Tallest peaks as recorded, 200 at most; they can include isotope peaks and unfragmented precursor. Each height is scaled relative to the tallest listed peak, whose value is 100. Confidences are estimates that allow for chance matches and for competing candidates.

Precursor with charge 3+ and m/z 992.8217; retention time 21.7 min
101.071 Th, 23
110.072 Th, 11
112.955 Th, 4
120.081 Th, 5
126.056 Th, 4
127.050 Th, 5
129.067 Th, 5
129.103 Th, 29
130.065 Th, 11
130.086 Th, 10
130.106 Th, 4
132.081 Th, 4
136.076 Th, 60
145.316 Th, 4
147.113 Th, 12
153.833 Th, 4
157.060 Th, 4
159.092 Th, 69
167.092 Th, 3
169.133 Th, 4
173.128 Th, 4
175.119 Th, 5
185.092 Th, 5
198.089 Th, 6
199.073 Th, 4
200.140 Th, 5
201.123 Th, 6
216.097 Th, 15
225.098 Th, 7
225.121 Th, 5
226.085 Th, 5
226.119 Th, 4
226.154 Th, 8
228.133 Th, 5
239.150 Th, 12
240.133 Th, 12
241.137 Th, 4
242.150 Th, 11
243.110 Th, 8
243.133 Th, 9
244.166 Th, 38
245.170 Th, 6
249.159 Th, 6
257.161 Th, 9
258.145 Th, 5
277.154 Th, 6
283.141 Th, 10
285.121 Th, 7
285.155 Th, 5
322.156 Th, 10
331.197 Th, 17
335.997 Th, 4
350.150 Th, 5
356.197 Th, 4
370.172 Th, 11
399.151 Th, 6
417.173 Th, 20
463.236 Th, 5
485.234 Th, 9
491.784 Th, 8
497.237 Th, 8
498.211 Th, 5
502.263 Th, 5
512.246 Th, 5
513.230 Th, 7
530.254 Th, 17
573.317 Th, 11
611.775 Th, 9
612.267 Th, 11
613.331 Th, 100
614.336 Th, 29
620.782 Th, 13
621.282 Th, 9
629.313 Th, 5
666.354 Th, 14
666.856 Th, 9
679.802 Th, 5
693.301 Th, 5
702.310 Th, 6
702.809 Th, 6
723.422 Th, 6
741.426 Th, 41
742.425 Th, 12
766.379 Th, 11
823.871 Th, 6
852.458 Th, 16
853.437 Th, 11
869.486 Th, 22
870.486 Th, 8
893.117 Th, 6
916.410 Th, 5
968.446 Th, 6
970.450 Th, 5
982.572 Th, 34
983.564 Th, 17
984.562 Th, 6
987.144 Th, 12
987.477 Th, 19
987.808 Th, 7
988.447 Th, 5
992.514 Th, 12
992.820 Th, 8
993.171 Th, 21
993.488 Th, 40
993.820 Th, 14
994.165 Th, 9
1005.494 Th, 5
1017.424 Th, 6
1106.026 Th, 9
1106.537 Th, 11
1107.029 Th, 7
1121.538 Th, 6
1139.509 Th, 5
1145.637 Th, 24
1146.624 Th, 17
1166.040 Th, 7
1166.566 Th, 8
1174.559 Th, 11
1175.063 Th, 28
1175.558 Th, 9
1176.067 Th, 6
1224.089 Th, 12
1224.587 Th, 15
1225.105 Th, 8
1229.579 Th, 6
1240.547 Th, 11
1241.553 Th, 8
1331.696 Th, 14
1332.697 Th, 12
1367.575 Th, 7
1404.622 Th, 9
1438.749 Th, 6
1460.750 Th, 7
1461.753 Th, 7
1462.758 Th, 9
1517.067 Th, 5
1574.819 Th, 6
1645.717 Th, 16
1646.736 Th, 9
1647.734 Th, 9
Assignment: SSQSIVHS(fo)NGNTYLEWYLQKPGQSPK (prob. 70%)
Neutral mass: 2975.443 Da
Assigned peaks:
- 147.113: y(1)+
- 244.166: y(2)+
- 331.197: y(3)+
- 613.331: y(6)+
- 741.426: y(7)+
- 869.486: y(8)+
- 982.572: y(9)+
- 491.784: y(9)++
- 1145.637: y(10)+
- 573.317: y(10)++
- 1331.696: y(11)+
- 666.354: y(11)++
- 1460.750: y(12)+
- 968.446: b(9)+
- 513.230: b(10)++
- 1139.509: b(11)+
- 1240.547: b(12)+
- 620.782: b(12)++
- 702.310: b(13)++
- 1645.717: b(15)+
- 916.410: b(16)++
- 129.103: y(1)-H2O+
- 130.086: y(1)-NH3+
- 226.154: y(2)-H2O+
- 723.422: y(7)-H2O+
- 852.458: y(8)-NH3+
- 157.060: b(2)-H2O+
- 285.121: b(3)-H2O+
- 485.234: b(5)-H2O+
- 611.775: b(12)-H2O++
- 612.267: b(12)-NH3++
- 693.301: b(13)-H2O++
- 987.144: precursor-NH3+++
- 992.820: precursor+++
- 173.128: internal-SI-CO
- 185.092: internal-SP
- 198.089: internal-SQ-H2O
- 201.123: internal-SI
- 216.097: internal-SQ
- 225.121: internal-LE-H2O
- 242.150: internal-LQ
- 243.133: internal-LE
- 249.159: internal-YL-CO
- 257.161: internal-QK
- 277.154: internal-YL
- 283.141: internal-PGQ
- 322.156: internal-WY-CO
- 350.150: internal-WY
- 370.172: internal-PGQS
- 463.236: internal-WYL
- 101.071: imm Q
- 110.072: imm H
- 136.076: imm Y
- 159.092: imm W
- 130.106: y(1)-H2O+ iso1
- 245.170: y(2)+ iso1
- 614.336: y(6)+ iso1
- 621.282: b(12)++ iso1
- 666.856: y(11)++ iso1
- 702.809: b(13)++ iso1
- 742.425: y(7)+ iso1
- 870.486: y(8)+ iso1
- 987.477: precursor-NH3+++ iso1
- 987.808: precursor-NH3+++ iso2
- 1241.553: b(12)+ iso1
- 1332.697: y(11)+ iso1
- 1461.753: y(12)+ iso1
- 1462.758: y(12)+ iso2

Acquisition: Protein cleavage by trypsin. Run on Q Exactive HF, fragmented with HCD.